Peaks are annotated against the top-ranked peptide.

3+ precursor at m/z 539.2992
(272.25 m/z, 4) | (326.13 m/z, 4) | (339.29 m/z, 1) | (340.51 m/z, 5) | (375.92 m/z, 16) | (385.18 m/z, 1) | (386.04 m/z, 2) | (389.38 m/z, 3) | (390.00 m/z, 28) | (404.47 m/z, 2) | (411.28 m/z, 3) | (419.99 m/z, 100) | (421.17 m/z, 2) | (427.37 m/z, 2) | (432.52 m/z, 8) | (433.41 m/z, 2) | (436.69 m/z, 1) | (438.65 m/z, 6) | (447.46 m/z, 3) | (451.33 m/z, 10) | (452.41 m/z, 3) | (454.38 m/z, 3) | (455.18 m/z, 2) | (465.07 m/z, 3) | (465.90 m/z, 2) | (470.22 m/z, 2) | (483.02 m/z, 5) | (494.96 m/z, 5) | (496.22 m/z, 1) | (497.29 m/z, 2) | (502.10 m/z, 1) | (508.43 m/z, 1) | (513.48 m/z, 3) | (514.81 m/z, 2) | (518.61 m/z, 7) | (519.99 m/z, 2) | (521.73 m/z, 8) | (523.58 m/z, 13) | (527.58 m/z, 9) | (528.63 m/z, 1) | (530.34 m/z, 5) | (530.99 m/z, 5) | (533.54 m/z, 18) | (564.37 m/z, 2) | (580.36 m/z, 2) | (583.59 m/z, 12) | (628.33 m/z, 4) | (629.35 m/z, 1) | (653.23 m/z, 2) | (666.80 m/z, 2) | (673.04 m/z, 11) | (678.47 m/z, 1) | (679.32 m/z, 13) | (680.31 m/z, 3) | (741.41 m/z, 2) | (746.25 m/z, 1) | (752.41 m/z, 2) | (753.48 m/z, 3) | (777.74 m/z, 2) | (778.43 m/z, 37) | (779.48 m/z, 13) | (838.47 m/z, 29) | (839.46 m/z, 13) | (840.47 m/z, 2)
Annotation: 272.25: y2 +PR; 513.48: y4 +QL; 628.33: y5 +D; 741.41: y6 +L; 838.47: y7 +P; 419.99: y7 2+; 679.32: b3 +(+304.21)-VC(+57.02)D; 778.43: b4 +V; 390.00: b4 2+; 494.96: b6 2+ +PL; 673.04: b9 2+ +DQL; 533.54: precursor-H2O 3+; 629.35: y5 13C; 680.31: b3 13C; 779.48: b4 13C; 839.46: y7 13C
Best candidate: (+304.21)-VC(+57.02)DVPLDQLPR
Conf.: almost certain
Other contenders: none
Modified residues: a TMTpro tag on the N-terminus and carbamidomethylation on C2 | Elemental formula: C64[13C]7H119N17[15N]2O21S | Monoisotopic mass: 1614.8724 Da | Precursor mass error: +2.1 ppm | Cleavages seen: 6 of 10 | Protein: Bisphosphoglycerate mutase (BPGM, P07738) | Position in protein: 144-154 | Protein's organism: Homo sapiens | Observed mass: 1614.876 Da

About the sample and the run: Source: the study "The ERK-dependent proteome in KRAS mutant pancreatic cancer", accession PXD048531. Taxon: Homo sapiens. Sample details: material: cultured cells; health: pancreatic ductal adenocarcinoma (KRAS mutant); extract: total peptides (global proteome); multiplexed conditions: SCH772984 1 uM vs vehicle (DMSO), 1 h and 24 h; fraction: 16. Protease: trypsin. The measurements used Orbitrap Fusion Lumos as the mass spectrometer and CID for fragmentation. Fragment tolerance: 0.5 m/z.